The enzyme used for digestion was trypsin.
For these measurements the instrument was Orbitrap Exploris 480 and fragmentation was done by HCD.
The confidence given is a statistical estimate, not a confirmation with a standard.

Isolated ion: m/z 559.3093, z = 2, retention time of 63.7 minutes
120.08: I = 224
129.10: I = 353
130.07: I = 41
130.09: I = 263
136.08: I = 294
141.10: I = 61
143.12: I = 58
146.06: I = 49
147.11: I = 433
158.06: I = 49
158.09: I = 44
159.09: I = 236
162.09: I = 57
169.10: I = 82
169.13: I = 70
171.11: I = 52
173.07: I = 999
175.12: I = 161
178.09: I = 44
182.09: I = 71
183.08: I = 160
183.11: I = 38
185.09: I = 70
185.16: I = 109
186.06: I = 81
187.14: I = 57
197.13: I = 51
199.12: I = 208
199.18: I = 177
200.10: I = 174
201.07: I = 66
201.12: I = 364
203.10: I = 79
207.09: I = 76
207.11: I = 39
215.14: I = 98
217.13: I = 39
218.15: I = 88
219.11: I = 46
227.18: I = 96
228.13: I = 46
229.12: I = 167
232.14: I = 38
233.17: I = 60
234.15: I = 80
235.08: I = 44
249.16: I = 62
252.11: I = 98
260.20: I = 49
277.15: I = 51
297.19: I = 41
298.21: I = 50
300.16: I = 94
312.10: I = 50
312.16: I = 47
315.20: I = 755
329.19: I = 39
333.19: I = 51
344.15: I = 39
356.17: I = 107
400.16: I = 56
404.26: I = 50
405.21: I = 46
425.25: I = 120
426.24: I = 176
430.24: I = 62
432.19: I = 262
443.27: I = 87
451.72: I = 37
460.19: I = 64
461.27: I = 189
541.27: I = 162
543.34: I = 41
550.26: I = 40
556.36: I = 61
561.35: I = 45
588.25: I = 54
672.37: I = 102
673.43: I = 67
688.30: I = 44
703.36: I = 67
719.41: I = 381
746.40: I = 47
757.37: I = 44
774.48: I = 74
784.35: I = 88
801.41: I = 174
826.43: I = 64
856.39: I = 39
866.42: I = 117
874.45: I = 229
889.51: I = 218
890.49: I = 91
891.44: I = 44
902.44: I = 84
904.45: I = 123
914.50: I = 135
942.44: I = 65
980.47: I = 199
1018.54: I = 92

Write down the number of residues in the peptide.
Residue count: 11.

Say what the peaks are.
129.10 y1-18
130.09 y1-17
147.11 y1
201.12 a2
229.12 b2
234.15 y2
344.15 b3
404.26 y4
443.27 y5-18
461.27 y5
673.43 y7
774.48 y8
889.51 y9
1018.54 y10

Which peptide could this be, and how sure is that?
VEDTLVGGLSK (0.99)

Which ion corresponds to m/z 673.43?
m/z: 673.43 | Ion: y7 | Description: the last 7 residues (LVGGLSK), charge 1+

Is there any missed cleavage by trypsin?
It has none.

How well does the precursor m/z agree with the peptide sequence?
A theoretical m/z of 559.3086 puts the error at +1.2 ppm.

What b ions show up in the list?
b2 and b3.